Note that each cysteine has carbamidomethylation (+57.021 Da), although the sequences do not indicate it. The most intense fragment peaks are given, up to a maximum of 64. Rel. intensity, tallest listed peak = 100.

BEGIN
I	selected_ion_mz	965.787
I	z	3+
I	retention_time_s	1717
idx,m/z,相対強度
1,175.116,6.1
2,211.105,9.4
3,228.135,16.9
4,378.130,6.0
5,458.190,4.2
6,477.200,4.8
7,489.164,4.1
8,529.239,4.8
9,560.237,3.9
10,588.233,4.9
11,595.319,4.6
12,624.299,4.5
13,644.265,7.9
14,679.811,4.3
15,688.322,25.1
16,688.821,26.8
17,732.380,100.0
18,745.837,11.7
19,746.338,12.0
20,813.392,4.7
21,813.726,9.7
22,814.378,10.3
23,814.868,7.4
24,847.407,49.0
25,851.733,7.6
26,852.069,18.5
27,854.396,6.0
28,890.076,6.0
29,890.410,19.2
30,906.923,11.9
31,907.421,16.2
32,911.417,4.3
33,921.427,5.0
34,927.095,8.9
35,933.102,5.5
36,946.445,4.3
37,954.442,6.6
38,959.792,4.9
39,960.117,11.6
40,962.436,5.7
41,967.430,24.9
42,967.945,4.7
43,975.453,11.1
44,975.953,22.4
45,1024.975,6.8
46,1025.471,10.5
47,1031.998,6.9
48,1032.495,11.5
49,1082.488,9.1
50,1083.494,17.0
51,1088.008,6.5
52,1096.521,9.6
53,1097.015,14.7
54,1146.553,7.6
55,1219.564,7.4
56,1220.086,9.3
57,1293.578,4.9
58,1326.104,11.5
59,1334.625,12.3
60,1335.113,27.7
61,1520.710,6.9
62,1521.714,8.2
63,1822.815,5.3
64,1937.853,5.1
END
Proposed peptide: VQDDFVEIHGKHN[+0.9840]ERQDDHGYISR
Posterior probability: 85%
Other possibilities: VQDDFVEIHGKHNERQ[+0.9840]DDHGYISR, 10%
The fragments leave the site open.
Formula: C123H183N39O43; Theoretical neutral mass: 2894.3332 Da; Source protein: Alpha-crystallin A chain (CRYAA, P02489); Protein positions: 89-112; Species: Homo sapiens; Order taken from the database: V1-Q2, F5-V6, G10-H12, E14-Q16, G20-S23
Peaks accounted for (top candidate):
y1+: 175.116
b2-NH3+: 211.105
b2+: 228.135
int. DDF: 378.130
b4+: 458.190
int. DDFV: 477.200
int. N[+0.9840]ERQ: 529.239
b5-NH3+: 588.233
y5+: 595.319
y11-NH3++: 679.811
y11++: 688.322
y11++ isotope: 688.821
y6+: 732.380
y12++: 745.837
y12++ isotope: 746.338
y7+: 847.407
y21+++: 851.733
y21+++ isotope: 852.069
y22+++: 890.076
y15++: 906.923
y15++ isotope: 907.421
b8+: 946.445
parent-H2O+++: 959.792
parent-NH3+++: 960.117
y8+: 962.436
y16++: 975.453
y16++ isotope: 975.953
b17++: 1024.975
b17++ isotope: 1025.471
y17++: 1031.998
y17++ isotope: 1032.495
b18++: 1082.488
y18-NH3++: 1088.008
y18++: 1096.521
y18++ isotope: 1097.015
y22-NH3++: 1326.104
y22++: 1334.625
b13+: 1520.710
b13+ isotope: 1521.714

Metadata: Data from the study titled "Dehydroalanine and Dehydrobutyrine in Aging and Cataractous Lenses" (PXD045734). The sample under study is from Homo sapiens. Conditions of this sample: material: lens fiber cells; extract: urea-insoluble fraction; lens region: inner nucleus. The digest was prepared with trypsin. How were the spectra acquired? On Q Exactive, using HCD.